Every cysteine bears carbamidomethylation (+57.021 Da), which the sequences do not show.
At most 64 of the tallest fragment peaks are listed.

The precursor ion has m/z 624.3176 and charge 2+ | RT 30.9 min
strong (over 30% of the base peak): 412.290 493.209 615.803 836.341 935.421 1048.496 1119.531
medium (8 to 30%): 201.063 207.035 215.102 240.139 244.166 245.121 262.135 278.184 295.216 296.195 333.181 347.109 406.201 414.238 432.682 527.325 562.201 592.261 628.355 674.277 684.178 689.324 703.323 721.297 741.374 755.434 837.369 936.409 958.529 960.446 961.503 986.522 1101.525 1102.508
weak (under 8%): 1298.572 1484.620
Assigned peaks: 262.135 y2, 333.181 y3, 493.209 y4, 836.341 y7, 935.421 y8, 1048.496 y9, 1119.531 y10, 412.290 b4, 527.325 b5, 755.434 b7, 1101.525 b10, 1102.508 y10-NH3, 295.216 b3-H2O, 296.195 b3-NH3, 615.803 prec-NH3^2+, 215.102 internal VD
Best match: KALVDEVCADK [0.99]
Calculated mass: 1246.6227 Da; Precursor error: -1.7 ppm; Matched intensity: 62%; Measured neutral mass: 1246.621 Da

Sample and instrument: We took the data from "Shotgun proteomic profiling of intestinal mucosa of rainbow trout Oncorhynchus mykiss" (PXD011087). The sample was taken from Oncorhynchus mykiss. Sample conditions: material: posterior intestinal mucosa; treatment: mock exposure (sterile tryptic soya broth); time: 3 days post exposure; extract: FASP tryptic digest. Protein digestion was performed with trypsin. For these measurements the instrument was TripleTOF 5600.